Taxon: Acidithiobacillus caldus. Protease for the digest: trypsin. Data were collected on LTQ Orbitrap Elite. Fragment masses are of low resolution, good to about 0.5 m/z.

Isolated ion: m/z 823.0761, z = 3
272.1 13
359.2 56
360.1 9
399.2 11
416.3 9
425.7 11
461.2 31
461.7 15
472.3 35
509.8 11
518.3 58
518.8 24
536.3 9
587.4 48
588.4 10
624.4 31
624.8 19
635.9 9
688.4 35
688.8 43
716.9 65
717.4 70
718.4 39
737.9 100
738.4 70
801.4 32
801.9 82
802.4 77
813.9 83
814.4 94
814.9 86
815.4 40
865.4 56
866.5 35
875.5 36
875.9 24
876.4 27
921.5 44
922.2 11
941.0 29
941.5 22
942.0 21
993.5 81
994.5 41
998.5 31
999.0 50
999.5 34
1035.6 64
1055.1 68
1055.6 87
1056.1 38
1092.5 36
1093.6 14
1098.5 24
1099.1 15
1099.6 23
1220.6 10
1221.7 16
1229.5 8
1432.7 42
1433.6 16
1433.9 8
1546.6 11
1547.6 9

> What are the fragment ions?
y2 (272.1); y3 (359.2); y3 iso1 (360.1); b7(2+) (425.7); b8(2+) (461.2); y4 (472.3); b9(2+) (518.3); y5 (587.4); y5 iso1 (588.4); b11(2+) (624.4); b12(2+) (688.4); y12(2+) (716.9); y6 (718.4); b13(2+) (737.9); b14(2+) (801.9); y7 (865.4); y7 iso1 (866.5); b15(2+) (875.5); b8 (921.5); b16(2+) (941.0); y8 (993.5); y8 iso1 (994.5); b17(2+) (998.5); b9 (1035.6); b18(2+) (1055.1); y9 (1092.5); y9 iso1 (1093.6); b19(2+) (1098.5); y10 (1220.6); y12 (1432.7); y12 iso1 (1433.6); y13 (1546.6); y13 iso1 (1547.6)

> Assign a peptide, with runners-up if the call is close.
HRNETVLANPDQVQFMDISPR
ID confidence: near certain